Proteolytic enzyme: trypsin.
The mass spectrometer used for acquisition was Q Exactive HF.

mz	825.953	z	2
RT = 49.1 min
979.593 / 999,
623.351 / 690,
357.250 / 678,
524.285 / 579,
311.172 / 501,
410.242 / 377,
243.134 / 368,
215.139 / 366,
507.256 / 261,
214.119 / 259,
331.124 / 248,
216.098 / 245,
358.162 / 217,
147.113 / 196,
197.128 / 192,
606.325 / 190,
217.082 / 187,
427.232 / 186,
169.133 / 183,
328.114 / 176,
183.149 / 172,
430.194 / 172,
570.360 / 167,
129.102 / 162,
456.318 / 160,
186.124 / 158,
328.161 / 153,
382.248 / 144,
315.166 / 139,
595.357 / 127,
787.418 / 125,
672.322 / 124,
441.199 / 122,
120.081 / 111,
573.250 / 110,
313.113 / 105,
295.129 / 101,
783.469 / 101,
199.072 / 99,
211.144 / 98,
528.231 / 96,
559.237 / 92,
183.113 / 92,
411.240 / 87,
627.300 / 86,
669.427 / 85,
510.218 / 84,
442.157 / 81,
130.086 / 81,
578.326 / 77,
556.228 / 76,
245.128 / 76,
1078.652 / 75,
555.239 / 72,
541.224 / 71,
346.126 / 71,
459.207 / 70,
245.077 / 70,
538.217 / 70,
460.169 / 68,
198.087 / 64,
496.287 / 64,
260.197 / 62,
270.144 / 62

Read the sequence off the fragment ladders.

The precursor has m/z 825.953 and charge 2+, which gives a neutral mass of 1649.891 Da.

y ladder, starting at 19.018 for water plus a proton, read from the C-terminus:
y1 147.113: +128.095 = K
y2 260.197: +113.084 = L/I
y3 357.250: +97.053 = P
y4 456.318: +99.068 = V
y5 570.360: +114.042 = N
y6 669.427: +99.067 = V
y7 783.469: +114.042 = N
y9 979.593: +196.124 = tentatively P + V, order unknown
y10 1078.652: +99.059 = V
The last y ion falls 572.25 short of MH+, which corresponds to residues not identified by this step

Beginning at a proton (1.007), read the b ions from the N-terminus:
b2 243.134: +242.127 = tentatively E + L/I, or K + N, order unknown
b3 358.162: +115.028 = D
b4 459.207: +101.045 = T
b5 573.250: +114.043 = N
b6 672.322: +99.072 = V

That gives [gap 242.127]DTNV[gap 196.124]NVNVPLK; these steps do not settle the rest. L is written for L/I.

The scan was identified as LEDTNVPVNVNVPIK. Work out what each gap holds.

Gap 242.127 -> LE (242.127)
Gap 196.124 -> PV (196.121)
Calculated mass 1649.899 Da; observed 1649.891 Da.

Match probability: 0.99
Labelled peaks: y1 147.11; y2 260.20; y3 357.25; y4 456.32; y5 570.36; y6 669.43; y7 783.47; y9 979.59; y10 1078.65; b2 243.13; b3 358.16; b4 459.21; b5 573.25; b6 672.32; y1-H2O 129.10; y1-NH3 130.09; b4-H2O 441.20; b5-H2O 555.24; b5-NH3 556.23; a2 215.14; int NVP 311.17; int DTN-H2O 313.11; int TNV 315.17; int EDT-H2O 328.11; int NVN 328.16; int DTN 331.12; int EDT 346.13; int NVPV 410.24; int VNVN 427.23; int DTNV 430.19; int EDTN 460.17; int PVNVN 524.29; int PVNVNV 623.35